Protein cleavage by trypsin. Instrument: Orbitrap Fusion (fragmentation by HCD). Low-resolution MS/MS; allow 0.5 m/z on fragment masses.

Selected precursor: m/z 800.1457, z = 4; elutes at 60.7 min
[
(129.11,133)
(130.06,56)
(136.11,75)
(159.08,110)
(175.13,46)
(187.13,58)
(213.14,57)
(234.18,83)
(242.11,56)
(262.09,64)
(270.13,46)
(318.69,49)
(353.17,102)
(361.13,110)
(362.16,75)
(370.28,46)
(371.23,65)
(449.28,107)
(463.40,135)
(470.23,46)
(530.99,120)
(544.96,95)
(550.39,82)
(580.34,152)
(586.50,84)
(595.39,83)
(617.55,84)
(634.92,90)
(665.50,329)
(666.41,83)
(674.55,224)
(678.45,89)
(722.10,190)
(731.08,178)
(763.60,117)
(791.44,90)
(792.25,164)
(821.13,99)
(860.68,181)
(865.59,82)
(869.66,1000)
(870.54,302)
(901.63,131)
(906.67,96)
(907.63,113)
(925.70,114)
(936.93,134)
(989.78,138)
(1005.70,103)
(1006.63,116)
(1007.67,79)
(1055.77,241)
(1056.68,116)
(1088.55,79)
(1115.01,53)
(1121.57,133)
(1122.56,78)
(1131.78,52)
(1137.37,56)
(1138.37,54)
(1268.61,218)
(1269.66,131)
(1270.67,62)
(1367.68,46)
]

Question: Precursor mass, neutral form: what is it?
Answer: 3196.554 Da, found by subtracting 1.00728 from the m/z and multiplying the difference by 4.

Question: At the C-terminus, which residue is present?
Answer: K (lysine).

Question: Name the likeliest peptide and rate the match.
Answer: KGDVVHCWYTGTLPDGTVFDTNIQTSSKK
P(correct): 0.99
Next best: nothing close

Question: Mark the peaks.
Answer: 869.66 is y16^2; 665.50 is b12-H2O^2; 1055.77 is y20^2; 674.55 is b12^2; 1268.61 is y11; 860.68 is y16-H2O^2; 731.08 is b13^2; 580.34 is y16^3; 463.40 is b8^2; 129.11 is y1-H2O; 1121.57 is y10; 1269.66 is y11 iso1; 763.60 is y14^2; 1006.63 is y9; 159.08 is imm. W; 449.28 is y4; 821.13 is y15^2; 544.96 is b9^2; 634.92 is y11^2; 791.44 is y7; 678.45 is y6; 595.39 is b10^2; 550.39 is y5; 865.59 is b16^2; 1007.67 is y9 iso1; 1088.55 is b9; 1122.56 is y10 iso1; 136.11 is imm. Y; 1137.37 is y21^2; 318.69 is b6^2; 370.28 is b7^2; 1367.68 is y12